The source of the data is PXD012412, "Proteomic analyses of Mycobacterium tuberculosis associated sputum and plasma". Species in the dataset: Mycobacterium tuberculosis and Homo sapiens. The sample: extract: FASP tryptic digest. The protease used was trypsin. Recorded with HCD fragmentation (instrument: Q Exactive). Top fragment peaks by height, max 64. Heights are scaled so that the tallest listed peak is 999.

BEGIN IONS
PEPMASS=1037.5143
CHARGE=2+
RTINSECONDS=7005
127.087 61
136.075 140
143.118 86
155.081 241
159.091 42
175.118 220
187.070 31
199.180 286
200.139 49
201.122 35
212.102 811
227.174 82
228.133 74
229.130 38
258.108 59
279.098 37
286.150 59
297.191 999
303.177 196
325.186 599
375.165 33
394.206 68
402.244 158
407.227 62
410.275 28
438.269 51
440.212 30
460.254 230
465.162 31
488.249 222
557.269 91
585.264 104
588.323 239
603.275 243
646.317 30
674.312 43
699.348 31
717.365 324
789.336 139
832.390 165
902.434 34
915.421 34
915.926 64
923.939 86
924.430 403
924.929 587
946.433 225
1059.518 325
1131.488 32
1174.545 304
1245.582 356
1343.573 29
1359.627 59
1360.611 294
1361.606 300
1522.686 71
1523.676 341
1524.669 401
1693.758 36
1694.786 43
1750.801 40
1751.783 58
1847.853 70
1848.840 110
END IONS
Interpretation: IIPGGIYDADLNDEWVQR (99%)
PTMs: none; Theoretical neutral mass: 2073.0167 Da; Precursor mass error: -1.3 ppm; Bonds covered: 15 of 17; Source protein: Cystatin-S (CST4, P01036); Protein's organism: Homo sapiens; Stretches of unproven order: none
Peak identities: 175.12 y1, 303.18 y2, 402.24 y3, 588.32 y4, 717.37 y5, 832.39 y6, 946.43 y7, 1059.52 y8, 1174.55 y9, 1245.58 y10, 1360.61 y11, 1523.68 y12, 1750.80 y15, 1847.85 y16, 924.43 y16 2+, 227.17 b2, 438.27 b5, 286.15 y2-NH3, 699.35 y5-H2O, 1343.57 y11-NH3, 915.42 y16-H2O 2+, 199.18 a2, 410.28 a5, 127.09 PG-CO internal, 155.08 PG internal, 187.07 DA internal, 200.14 LN-CO internal, 212.10 PGG internal, 228.13 LN internal, 279.10 YD internal, 325.19 IPGG internal, 465.16 YDAD internal, 488.25 PGGIY internal, 603.28 PGGIYD internal, 136.08 immonium Y, 159.09 immonium W, 915.93 y16-H2O 2+ isotope, 924.93 y16 2+ isotope, 1361.61 y11 isotope, 1524.67 y12 isotope